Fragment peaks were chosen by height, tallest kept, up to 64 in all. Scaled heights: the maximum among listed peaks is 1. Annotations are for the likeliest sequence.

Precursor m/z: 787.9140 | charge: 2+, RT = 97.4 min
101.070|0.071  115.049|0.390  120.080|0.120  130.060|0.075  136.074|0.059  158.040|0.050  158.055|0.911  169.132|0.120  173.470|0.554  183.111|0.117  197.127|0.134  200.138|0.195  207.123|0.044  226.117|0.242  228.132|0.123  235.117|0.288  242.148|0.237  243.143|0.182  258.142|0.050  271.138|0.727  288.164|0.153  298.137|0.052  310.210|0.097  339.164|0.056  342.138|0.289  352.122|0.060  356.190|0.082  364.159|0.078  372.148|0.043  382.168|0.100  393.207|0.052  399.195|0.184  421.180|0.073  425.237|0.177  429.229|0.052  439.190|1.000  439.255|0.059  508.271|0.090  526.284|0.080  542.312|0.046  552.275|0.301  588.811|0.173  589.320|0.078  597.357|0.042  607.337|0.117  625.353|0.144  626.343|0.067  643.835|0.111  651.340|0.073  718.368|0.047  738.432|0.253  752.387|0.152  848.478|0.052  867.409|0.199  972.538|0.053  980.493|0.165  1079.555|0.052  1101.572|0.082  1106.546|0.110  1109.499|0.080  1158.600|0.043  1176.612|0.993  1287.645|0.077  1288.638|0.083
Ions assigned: 342.138 y3 +HEG | 439.190 y4 +P | 552.275 y5 +L | 651.340 y6 +V | 752.387 y7 +T | 867.409 y8 +D | 980.493 y9 +L | 1079.555 y10 +V | 1176.612 y11 +P | 588.811 y11^2 | 158.055 b1 +[Carbamyl]-N | 271.138 b2 +I | 399.195 b3 +Q | 421.180 y4-H2O | 1158.600 y11-H2O | 1287.645 y12-NH3 | 643.835 y12-H2O^2 | 382.168 b3-NH3 | 130.060 a1 | 243.143 a2 | 169.132 internal-PV-CO | 197.127 internal-PV | 207.123 internal-PH-CO | 226.117 internal-QP | 235.117 internal-PH | 242.148 internal-IQ | 310.210 internal-PVL | 364.159 internal-PHE | 425.237 internal-PVLD | 429.229 internal-VLDT | 526.284 internal-PVLDT | 625.353 internal-PVLDTV | 101.070 immonium Q | 1288.638 y12-NH3 M+1
Proposed sequence: [Carbamyl]-NIQPVLDTVLPHEG (confidence 0.90)
Formula: C69H111N19O23
Monoisotopic mass: 1573.8100 Da
Error: +2.2 ppm
Measured neutral mass: 1573.813 Da
Order not shown by the fragments: H12-G14

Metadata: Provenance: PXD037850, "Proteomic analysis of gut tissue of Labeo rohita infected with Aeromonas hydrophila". The sample material stems from Labeo rohita. Experimental condition: material: intestine tissue; treatment: vehicle (PBS injection); time: 48 hours post infection. The proteins had been digested by trypsin. The spectra come from Orbitrap Fusion, and fragmentation was by HCD.